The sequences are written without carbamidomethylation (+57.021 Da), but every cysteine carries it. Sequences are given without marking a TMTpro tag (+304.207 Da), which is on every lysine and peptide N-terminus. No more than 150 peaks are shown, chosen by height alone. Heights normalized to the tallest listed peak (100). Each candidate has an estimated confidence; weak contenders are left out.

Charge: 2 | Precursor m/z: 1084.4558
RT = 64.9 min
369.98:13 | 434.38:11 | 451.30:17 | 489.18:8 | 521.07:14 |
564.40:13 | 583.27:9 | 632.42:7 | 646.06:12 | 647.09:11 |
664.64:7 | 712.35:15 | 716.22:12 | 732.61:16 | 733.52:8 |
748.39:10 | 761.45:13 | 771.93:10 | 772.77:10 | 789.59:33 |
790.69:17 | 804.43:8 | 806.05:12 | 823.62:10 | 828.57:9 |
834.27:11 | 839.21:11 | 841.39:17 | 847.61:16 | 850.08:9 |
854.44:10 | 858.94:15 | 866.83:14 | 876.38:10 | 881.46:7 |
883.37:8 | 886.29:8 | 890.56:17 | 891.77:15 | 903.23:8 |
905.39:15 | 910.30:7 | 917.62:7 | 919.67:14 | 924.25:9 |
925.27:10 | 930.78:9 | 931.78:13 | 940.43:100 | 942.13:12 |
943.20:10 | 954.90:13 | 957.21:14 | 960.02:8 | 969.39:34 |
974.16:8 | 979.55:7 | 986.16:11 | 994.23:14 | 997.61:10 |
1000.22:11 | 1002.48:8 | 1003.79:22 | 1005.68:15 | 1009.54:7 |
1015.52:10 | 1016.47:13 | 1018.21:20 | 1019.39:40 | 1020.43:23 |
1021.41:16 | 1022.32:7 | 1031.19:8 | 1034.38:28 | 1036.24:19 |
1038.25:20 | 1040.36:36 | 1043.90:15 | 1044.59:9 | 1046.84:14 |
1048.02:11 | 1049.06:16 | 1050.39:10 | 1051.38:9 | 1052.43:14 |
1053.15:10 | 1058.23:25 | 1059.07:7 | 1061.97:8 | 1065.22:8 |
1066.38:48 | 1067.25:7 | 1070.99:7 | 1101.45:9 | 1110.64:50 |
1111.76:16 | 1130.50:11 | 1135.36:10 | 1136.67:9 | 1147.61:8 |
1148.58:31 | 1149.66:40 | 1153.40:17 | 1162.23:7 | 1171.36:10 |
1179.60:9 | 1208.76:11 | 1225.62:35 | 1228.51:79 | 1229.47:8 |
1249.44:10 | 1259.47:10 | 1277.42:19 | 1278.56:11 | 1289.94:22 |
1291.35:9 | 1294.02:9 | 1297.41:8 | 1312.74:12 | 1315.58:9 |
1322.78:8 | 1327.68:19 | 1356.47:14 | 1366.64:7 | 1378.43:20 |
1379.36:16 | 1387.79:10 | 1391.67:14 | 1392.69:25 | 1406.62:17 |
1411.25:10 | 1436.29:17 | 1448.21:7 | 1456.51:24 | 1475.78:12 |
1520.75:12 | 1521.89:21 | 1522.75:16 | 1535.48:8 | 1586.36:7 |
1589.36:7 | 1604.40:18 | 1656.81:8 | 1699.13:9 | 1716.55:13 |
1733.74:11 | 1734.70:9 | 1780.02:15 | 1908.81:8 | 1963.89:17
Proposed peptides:
- DYEEVGIDSYEDEDEG (almost certain)
Modifications: only the fixed ones; Calculated monoisotopic mass: 2166.8925 Da; Precursor mass error: +2.1 ppm; Matched intensity: 24%; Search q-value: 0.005; Precursor neutral mass: 2166.897 Da; Termini: one end was not made by the enzyme
Interpreted peaks:
  564.40 y5
  1058.23 y9
  1171.36 y10
  1228.51 y11
  1327.68 y12
  1456.51 y13
  583.27 b2
  712.35 b3
  841.39 b4
  940.43 b5
  997.61 b6
  1110.64 b7
  1225.62 b8
  1312.74 b9
  1475.78 b10
  1963.89 b14
  979.55 b6-H2O
  969.39 a6
  1059.07 y9 isotope
  1111.76 b7 isotope
  1229.47 y11 isotope

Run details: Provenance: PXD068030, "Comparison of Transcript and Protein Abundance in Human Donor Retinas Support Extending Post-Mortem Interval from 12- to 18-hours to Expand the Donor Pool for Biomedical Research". In terms of species, the sample is from Homo sapiens. Experimental condition: material: retina (macular punch inferior to fovea); mixed in multiplex: post-mortem interval 12 h and 18 h, 7 donors; fraction: high pH fraction 17% acetonitrile. The sample was digested using trypsin. Peptides were fragmented with CID and the spectra were recorded on Orbitrap Eclipse. MS2 resolution: low (0.5 m/z tolerance).